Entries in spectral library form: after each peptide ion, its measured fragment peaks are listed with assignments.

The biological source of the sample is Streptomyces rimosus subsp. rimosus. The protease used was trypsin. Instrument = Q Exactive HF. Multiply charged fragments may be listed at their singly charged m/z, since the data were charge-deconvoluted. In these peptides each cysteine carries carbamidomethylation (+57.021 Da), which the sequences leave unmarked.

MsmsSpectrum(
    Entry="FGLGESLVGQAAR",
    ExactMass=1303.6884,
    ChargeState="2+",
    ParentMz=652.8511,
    x=[101.072, 102.056, 110.072, 120.081, 129.103, 136.076, 138.055, 143.118, 147.113, 155.082, 157.134, 159.076, 159.092, 169.134, 171.113, 173.129, 175.119, 183.113, 185.093, 185.129, 185.165, 187.072, 197.129, 201.124, 204.135, 205.098, 213.087, 213.160, 215.139, 226.119, 228.135, 235.120, 242.150, 243.134, 244.093, 300.157, 315.167, 421.139, 431.263, 502.274, 540.316, 544.348, 588.312, 601.344, 614.326, 647.353, 657.428, 659.347, 704.374, 714.431, 768.465, 773.441, 785.495, 801.460, 859.462, 860.466, 877.433, 930.498, 941.575, 960.512, 961.514, 987.525, 1020.548, 1118.572],
    I=[15, 11, 44, 61, 51, 14, 10, 18, 12, 10, 8, 23, 18, 8, 29, 11, 35, 8, 10, 10, 9, 36, 10, 17, 23, 18, 9, 9, 14, 7, 11, 12, 8, 8, 38, 8, 13, 11, 23, 32, 9, 11, 10, 28, 20, 9, 14, 23, 7, 14, 12, 10, 18, 38, 9, 20, 13, 13, 16, 15, 100, 52, 11, 9],
    annotation=["Q immonium", "E immonium", "", "F immonium", "", "", "", "", "", "", "", "", "", "", "", "", "y1", "", "", "", "", "", "", "", "", "b2", "", "", "", "", "internal-GLG", "", "", "", "", "internal-LGE", "", "", "", "y5", "", "", "", "y6", "", "", "", "", "", "y7", "", "", "", "y8", "", "", "", "y9", "", "", "", "y10", "", ""]
)
Confidence: 0.99

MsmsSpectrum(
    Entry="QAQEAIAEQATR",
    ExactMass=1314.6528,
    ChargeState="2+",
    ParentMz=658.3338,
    x=[101.072, 112.088, 129.066, 129.102, 154.098, 155.082, 158.093, 172.108, 175.119, 182.093, 183.077, 187.145, 200.104, 201.087, 240.098, 241.082, 258.109, 276.167, 283.140, 284.141, 288.204, 300.157, 310.151, 311.135, 312.115, 328.162, 329.146, 344.172, 347.204, 359.239, 397.209, 398.219, 400.184, 413.239, 423.150, 439.195, 440.178, 441.227, 458.251, 475.263, 494.190, 510.233, 511.216, 528.241, 604.307, 614.342, 623.320, 624.305, 640.359, 640.818, 641.340, 675.343, 788.427, 831.396, 859.465, 970.491, 988.507, 1080.551, 1082.534, 1098.555, 1099.540, 1116.566, 1187.602, 1297.652],
    I=[32, 3, 5, 3, 10, 12, 3, 17, 35, 29, 10, 3, 22, 3, 3, 10, 17, 5, 5, 5, 6, 6, 10, 37, 8, 10, 14, 3, 7, 3, 2, 3, 4, 4, 4, 8, 30, 37, 9, 19, 3, 7, 19, 3, 23, 21, 4, 4, 18, 4, 7, 100, 64, 10, 65, 5, 55, 2, 4, 18, 10, 46, 9, 72],
    annotation=["a1", "R-NH3 immonium", "", "", "", "", "y1-NH3", "a2", "y1", "b2-H2O", "b2-NH3", "", "b2", "internal-EA", "internal-QE-H2O", "", "internal-QE", "y2", "", "", "", "", "b3-H2O", "b3-NH3", "", "b3", "internal-AQE", "", "y3", "", "", "", "internal-AQEA", "", "", "b4-H2O", "b4-NH3", "", "", "y4", "", "b5-H2O", "b5-NH3", "b5", "y5", "", "b6-H2O", "b6-NH3", "", "", "", "y6", "y7", "", "y8", "y9-H2O", "y9", "", "", "y10-H2O", "y10-NH3", "y10", "y11", ""]
)
Confidence: 0.99